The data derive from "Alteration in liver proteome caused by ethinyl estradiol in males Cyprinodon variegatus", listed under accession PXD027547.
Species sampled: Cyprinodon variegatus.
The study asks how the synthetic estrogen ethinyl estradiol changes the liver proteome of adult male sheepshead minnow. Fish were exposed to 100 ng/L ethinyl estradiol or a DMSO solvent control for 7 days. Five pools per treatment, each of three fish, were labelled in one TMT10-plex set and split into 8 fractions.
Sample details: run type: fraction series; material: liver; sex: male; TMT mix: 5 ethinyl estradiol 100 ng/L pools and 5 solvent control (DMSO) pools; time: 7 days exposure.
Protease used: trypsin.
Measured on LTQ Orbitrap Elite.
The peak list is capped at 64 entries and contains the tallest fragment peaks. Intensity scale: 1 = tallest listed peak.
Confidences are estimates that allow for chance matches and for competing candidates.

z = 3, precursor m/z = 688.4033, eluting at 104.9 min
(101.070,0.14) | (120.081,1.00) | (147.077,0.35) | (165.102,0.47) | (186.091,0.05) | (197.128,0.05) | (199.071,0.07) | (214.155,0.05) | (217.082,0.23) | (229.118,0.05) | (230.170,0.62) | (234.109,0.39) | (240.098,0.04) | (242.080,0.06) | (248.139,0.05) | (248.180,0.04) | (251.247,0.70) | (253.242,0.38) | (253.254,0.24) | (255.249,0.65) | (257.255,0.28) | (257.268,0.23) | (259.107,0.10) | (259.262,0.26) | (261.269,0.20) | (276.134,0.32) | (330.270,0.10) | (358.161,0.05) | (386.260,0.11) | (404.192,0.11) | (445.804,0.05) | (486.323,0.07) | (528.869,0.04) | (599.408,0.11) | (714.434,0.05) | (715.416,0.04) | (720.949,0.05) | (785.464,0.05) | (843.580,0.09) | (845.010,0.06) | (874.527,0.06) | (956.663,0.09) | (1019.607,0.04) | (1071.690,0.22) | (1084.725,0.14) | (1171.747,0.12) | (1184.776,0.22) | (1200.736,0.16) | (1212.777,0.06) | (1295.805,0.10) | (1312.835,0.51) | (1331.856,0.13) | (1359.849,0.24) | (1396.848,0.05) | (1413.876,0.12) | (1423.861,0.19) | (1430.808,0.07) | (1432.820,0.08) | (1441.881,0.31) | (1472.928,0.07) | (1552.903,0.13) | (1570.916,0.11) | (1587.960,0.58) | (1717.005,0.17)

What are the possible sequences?
FQQIK(+229.16)QK(+229.16)IDEISQ
Est. probability: 99%

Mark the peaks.
147.077 is y1, 234.109 is y2, 276.134 is b2, 404.192 is b3, 874.527 is b5, 1359.849 is b7, 1472.928 is b8, 1587.960 is b9, 1717.005 is b10, 217.082 is y2-NH3, 259.107 is b2-NH3, 248.139 is a2, 1331.856 is a7, 358.161 is int IDE, 599.408 is int QIK(+229.16), 714.434 is int QK(+229.16)ID, 715.416 is int K(+229.16)IDE, 843.580 is int K(+229.16)QK(+229.16), 956.663 is int IK(+229.16)QK(+229.16), 101.070 is Q immonium, 120.081 is F immonium, 230.170 is tag ion

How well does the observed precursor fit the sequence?
Theoretical m/z = 688.4016, thus error = +2.5 ppm.

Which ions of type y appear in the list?
y1 and y2.

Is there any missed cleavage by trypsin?
Yes, 2: after K5 and K7.

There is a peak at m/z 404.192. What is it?
That peak, m/z 404.192, is b3: the first 3 residues (FQQ), charge 1+.